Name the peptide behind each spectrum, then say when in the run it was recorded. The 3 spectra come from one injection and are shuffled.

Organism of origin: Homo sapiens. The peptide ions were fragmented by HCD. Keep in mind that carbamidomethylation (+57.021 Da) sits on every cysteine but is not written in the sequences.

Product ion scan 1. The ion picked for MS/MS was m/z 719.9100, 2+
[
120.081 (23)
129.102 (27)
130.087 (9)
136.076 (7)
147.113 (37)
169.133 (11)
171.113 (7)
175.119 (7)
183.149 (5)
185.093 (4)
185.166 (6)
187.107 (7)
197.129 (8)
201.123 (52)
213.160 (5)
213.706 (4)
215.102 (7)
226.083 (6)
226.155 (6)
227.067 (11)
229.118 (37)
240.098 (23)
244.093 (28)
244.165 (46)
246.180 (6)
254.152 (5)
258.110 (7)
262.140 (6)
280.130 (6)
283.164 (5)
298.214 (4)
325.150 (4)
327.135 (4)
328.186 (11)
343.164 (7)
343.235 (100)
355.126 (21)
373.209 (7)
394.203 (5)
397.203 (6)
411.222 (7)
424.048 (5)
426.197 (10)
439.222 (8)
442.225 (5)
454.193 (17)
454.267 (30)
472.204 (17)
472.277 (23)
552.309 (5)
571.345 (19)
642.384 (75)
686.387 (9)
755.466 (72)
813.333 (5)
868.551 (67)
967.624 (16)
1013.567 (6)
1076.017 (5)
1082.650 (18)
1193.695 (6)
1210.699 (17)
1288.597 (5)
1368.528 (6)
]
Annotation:
129.102	y1-H2O
130.087	y1-NH3
147.113	y1
169.133	internal PV-CO
171.113	internal AV
185.166	internal VL-CO
187.107	internal DV-CO
197.129	internal PV
201.123	a2
213.160	internal VL
215.102	internal DV
229.118	b2
240.098	internal EQ-H2O
244.093	internal QD
246.180	y2
258.110	internal EQ
298.214	internal LIA
328.186	internal DVL
343.164	internal QDV
343.235	y3
454.193	b4-H2O
454.267	y4-H2O
472.204	b4
472.277	y4
571.345	y5
642.384	y6
755.466	y7
868.551	y8
967.624	y9
1082.650	y10
1210.699	y11
Putative IDs: {"VEQDVLIAVEPVK": "near certain, 99%"}
RT (min): 48.9

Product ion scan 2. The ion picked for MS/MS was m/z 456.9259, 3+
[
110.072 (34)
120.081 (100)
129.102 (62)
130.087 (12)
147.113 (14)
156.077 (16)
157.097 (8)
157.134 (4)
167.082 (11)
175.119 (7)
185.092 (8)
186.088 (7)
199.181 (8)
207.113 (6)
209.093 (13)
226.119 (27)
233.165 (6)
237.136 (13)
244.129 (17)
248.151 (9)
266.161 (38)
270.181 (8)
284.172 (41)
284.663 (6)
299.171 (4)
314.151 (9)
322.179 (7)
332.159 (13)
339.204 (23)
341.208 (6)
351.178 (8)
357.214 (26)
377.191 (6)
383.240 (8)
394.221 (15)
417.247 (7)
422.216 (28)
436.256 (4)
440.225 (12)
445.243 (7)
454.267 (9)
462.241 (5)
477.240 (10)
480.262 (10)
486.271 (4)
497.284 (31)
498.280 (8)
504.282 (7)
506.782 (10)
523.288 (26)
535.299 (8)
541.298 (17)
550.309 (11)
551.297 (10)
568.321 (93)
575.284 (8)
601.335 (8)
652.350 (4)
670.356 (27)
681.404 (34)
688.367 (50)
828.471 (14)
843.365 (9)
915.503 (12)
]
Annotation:
110.072	imm. H
120.081	imm. F
129.102	y1-H2O
130.087	y1-NH3
147.113	y1
157.097	internal PS-CO
167.082	internal PS-H2O
185.092	internal PS
186.088	internal AN
226.119	b2-H2O
237.136	internal VH
244.129	b2
266.161	y2-H2O
284.172	y2
284.663	y5 2+
299.171	internal LAN
314.151	internal PSF-H2O
332.159	internal PSF
339.204	b3-H2O
341.208	y6 2+
351.178	internal NVH
357.214	b3
383.240	y3
422.216	internal ANVH
436.256	b4-H2O
445.243	internal LPSF
454.267	b4
480.262	y4-NH3
497.284	y4
506.782	y9 2+
523.288	b5-H2O
541.298	b5
551.297	y5-NH3
568.321	y5
670.356	b6-H2O
681.404	y6
688.367	b6
828.471	y7
915.503	y8
Putative IDs: {"DKLPSFLANVHK": "near certain, 99%"}
RT (min): 42.1

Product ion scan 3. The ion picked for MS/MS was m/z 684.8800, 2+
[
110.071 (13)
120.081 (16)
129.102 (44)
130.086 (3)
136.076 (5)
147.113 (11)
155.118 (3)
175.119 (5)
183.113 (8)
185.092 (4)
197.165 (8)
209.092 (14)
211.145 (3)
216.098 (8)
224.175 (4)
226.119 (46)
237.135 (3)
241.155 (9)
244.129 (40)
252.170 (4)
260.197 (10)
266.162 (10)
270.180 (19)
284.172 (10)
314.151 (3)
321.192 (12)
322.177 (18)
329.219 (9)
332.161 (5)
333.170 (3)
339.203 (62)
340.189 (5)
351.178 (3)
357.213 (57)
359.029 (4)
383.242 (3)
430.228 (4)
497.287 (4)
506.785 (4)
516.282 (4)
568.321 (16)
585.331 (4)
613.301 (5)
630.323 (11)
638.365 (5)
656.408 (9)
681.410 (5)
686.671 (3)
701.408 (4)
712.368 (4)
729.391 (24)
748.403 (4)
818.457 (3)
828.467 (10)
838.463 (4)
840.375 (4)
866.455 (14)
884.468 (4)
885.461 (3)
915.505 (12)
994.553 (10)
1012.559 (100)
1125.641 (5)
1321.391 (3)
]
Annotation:
110.071	imm. H
120.081	imm. F
129.102	y1-H2O
130.086	y1-NH3
147.113	y1
185.092	internal PS
211.145	internal LP
226.119	b2-H2O
237.135	internal VH
244.129	b2
266.162	y2-H2O
284.172	y2
314.151	internal PSF-H2O
329.219	a3
332.161	internal PSF
339.203	b3-H2O
340.189	b3-NH3
351.178	internal NVH
357.213	b3
383.242	y3
497.287	y4
506.785	y9 2+
516.282	internal PSFLA
568.321	y5
630.323	internal PSFLAN
681.410	y6
828.467	y7
915.505	y8
994.553	y9-H2O
1012.559	y9
1125.641	y10
Putative IDs: {"DKLPSFLANVHK": "very likely, 90%"}
RT (min): 47.0